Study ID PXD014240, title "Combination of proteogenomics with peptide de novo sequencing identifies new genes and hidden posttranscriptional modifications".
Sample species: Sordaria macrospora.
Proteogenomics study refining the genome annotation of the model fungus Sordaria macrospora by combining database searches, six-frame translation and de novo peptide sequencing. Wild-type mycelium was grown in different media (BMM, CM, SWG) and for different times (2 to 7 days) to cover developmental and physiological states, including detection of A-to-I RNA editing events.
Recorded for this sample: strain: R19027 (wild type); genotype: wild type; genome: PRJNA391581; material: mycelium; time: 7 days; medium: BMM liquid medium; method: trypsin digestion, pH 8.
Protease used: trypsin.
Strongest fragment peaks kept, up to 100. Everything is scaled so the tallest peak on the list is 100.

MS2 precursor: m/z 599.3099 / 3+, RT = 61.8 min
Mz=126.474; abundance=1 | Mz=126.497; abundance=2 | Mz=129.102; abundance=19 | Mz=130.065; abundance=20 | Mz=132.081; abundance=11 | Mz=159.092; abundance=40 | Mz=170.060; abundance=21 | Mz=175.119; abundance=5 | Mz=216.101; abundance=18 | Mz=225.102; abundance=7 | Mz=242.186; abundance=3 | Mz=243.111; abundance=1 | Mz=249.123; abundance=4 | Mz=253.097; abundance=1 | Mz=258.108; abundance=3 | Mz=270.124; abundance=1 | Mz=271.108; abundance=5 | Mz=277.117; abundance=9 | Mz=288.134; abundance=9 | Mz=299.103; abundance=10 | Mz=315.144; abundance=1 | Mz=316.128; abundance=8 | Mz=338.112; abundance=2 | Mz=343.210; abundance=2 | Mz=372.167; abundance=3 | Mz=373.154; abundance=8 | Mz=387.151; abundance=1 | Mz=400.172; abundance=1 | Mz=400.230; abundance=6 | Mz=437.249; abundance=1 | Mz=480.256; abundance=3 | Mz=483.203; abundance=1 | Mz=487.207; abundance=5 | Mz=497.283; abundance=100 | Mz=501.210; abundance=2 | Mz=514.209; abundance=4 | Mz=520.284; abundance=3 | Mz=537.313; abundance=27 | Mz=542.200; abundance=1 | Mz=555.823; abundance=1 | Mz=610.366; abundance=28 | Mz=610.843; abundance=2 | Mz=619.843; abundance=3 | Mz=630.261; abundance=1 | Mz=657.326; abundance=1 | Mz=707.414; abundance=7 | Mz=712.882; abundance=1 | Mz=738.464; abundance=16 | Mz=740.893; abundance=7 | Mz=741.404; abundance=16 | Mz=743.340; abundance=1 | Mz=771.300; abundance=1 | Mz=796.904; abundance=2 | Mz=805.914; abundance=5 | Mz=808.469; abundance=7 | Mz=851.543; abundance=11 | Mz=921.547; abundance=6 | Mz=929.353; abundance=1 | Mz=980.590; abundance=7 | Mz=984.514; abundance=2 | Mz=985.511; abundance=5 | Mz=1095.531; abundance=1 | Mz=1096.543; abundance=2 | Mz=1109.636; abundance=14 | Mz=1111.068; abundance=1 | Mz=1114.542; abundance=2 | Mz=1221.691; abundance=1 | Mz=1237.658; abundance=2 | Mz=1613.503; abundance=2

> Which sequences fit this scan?
WEGWQEELKLPGPAR (confident, 99%)

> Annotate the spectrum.
| m/z | ion |
|---|---|
| 497.28 | y5 |
| 159.09 | imm. W |
| 610.37 | y6 |
| 738.46 | y7 |
| 1109.64 | y10 |
| 851.54 | y8 |
| 288.13 | a2 |
| 316.13 | b2 |
| 373.15 | b3 |
| 740.89 | y13 2+ |
| 980.59 | y9 |
| 400.23 | y4 |
| 175.12 | y1 |
| 372.17 | int. GWQ |
| 258.11 | int. QE |
| 480.26 | y5-NH3 |
| 242.19 | int. LK |
| 796.90 | y14-NH3 2+ |
| 610.84 | y11-NH3 2+ |
| 501.21 | int. EGWQ |
| 343.21 | y3 |
| 315.14 | int. WQ |
| 387.15 | int. QEE |

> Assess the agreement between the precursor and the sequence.
Calculation gives m/z 599.3090, hence an error of +1.4 ppm.

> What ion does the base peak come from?
Identity of m/z 497.283: y5 - the last 5 residues (PGPAR), charge 1+.